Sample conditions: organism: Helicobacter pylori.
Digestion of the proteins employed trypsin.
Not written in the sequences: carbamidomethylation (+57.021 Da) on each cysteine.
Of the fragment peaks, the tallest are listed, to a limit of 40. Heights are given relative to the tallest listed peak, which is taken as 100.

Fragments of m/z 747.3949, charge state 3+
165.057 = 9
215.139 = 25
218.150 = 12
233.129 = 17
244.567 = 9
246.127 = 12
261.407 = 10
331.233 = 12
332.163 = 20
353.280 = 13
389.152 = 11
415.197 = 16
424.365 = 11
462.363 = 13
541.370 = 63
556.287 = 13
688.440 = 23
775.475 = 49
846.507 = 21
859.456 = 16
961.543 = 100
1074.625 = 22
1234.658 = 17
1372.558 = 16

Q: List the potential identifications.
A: EIAPYATLFCIDASFPILAK - firm

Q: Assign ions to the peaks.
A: y2 (218.150) | y3 (331.233) | y5 (541.370) | y6 (688.440) | y7 (775.475) | y8 (846.507) | y9 (961.543) | y10 (1074.625) | y11 (1234.658) | b8 (859.456) | a2 (215.139) | internal APY (332.163) | internal CID (389.152)

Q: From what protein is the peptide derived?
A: Motility associated factor glycosyltransferase family protein (EGM89_02030, A0AB74KLI6, Helicobacter pylori), residues 252 to 271; number of other genes with the same peptide: 21.